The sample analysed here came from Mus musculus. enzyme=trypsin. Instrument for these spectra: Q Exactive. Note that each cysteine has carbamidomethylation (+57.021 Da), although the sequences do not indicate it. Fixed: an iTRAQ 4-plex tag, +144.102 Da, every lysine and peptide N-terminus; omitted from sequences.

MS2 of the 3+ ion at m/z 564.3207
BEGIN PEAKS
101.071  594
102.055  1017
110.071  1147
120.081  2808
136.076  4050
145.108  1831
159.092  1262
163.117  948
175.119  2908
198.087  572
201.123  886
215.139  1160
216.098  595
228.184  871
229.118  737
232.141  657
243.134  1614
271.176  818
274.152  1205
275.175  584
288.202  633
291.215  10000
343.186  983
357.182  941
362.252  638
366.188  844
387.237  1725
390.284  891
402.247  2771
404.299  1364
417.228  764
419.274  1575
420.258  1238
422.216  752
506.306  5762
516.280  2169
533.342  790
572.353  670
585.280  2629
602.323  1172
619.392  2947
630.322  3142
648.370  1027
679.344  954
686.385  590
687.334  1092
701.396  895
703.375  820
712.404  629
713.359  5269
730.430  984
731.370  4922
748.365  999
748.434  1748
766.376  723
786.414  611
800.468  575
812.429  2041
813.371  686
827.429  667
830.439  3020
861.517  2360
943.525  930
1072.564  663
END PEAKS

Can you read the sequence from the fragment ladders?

Given a precursor m/z of 564.3207 and a charge of 3+, the neutral mass equals 1689.940 Da.

y series, reading in from the C-terminus, initial value water plus a proton (19.018):
y1 291.215: +272.197 = K(+144.10)
y2 419.274: +128.059 = Q
y3 506.306: +87.032 = S
y4 619.392: +113.086 = L/I
y5 748.434: +129.042 = E
y6 861.517: +113.083 = L/I
Delta (MH+ - last y): 829.43 = an unassigned stretch

Reading from the N-terminal end, the b series starts at a proton (1.007):
b1 274.152: +273.145 = E with the terminal +144.10
b2 387.237: +113.085 = L/I
b3 516.280: +129.043 = E
b4 630.322: +114.042 = N
b5 731.370: +101.048 = T
b6 830.439: +99.069 = V
b7 943.525: +113.086 = L/I
b8 1072.564: +129.039 = E

ELENTVLELSQK, calculated mass 1689.939 Da, is the peptide that was matched. The ladders do not distinguish L from I.

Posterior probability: 99%
Fragment matches: y1 291.215, y3 506.306, b5-H2O 713.359, b5 731.370, b4 630.322, b6 830.439, y4 619.392, y2-NH3 402.247, y6 861.517, b3 516.280, b6-H2O 812.429, cleaved tag 145.108, y5 748.434, b2 387.237, int(LE) 243.134, y2 419.274, b1 274.152, a4 602.323, int(LE-CO) 215.139, imm(E) 102.055, b7 943.525, int(TV) 201.123, a5 703.375, b8 1072.564, int(NT) 216.098, imm(Q) 101.071, int(NT-H2O) 198.087